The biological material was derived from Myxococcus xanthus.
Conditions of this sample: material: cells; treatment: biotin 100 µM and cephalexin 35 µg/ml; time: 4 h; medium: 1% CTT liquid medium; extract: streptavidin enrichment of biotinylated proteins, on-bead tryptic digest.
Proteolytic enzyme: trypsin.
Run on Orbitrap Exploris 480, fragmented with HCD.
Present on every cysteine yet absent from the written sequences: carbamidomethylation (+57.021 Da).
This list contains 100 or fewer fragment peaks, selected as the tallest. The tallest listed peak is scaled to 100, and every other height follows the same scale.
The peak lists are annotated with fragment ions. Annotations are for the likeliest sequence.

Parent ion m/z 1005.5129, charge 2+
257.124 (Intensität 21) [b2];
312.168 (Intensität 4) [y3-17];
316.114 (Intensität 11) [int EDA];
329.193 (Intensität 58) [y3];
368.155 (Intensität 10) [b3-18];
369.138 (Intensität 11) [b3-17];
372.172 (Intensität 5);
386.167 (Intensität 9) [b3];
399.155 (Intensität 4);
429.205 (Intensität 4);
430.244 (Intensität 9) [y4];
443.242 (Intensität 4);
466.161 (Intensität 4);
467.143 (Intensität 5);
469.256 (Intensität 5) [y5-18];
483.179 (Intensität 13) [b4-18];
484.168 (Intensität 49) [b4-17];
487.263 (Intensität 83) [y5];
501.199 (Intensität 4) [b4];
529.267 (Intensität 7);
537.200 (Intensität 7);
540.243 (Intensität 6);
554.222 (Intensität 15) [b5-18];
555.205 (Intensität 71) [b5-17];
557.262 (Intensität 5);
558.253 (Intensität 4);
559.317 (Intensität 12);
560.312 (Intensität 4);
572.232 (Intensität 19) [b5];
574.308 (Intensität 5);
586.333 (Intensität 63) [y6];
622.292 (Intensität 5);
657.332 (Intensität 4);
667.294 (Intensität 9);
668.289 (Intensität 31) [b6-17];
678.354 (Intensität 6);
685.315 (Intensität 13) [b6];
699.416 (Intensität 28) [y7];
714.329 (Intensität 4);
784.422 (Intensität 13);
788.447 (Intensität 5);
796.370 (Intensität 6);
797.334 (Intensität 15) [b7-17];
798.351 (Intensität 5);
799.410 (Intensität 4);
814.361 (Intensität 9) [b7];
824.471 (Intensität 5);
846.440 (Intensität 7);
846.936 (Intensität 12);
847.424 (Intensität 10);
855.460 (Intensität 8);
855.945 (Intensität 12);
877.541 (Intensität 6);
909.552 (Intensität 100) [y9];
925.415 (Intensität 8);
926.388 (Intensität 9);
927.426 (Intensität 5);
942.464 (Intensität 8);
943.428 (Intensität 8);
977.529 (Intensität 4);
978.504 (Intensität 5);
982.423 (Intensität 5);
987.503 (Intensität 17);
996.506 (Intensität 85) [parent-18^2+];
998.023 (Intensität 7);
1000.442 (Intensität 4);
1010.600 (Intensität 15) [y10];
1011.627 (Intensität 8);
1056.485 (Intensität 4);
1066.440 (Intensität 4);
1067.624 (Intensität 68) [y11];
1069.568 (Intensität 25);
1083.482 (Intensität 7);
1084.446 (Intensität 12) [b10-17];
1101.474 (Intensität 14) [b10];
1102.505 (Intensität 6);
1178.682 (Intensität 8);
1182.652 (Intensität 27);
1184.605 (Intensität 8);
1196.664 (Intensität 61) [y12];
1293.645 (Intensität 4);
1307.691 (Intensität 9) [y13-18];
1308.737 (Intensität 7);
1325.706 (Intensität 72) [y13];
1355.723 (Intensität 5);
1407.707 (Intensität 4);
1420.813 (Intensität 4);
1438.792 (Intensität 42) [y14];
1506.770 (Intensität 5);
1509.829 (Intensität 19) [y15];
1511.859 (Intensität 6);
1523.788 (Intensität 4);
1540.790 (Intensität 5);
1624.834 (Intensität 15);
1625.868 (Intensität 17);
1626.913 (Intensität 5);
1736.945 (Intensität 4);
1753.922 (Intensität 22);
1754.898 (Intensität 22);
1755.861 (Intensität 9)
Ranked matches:
1. QQEDALEEGTPIIVGTPGR, 99%
Modified residues: none | Molecular formula: C85H140N24O32 | Theoretical neutral mass: 2009.0065 Da | Error: +2.3 ppm | Measured neutral mass: 2009.011 Da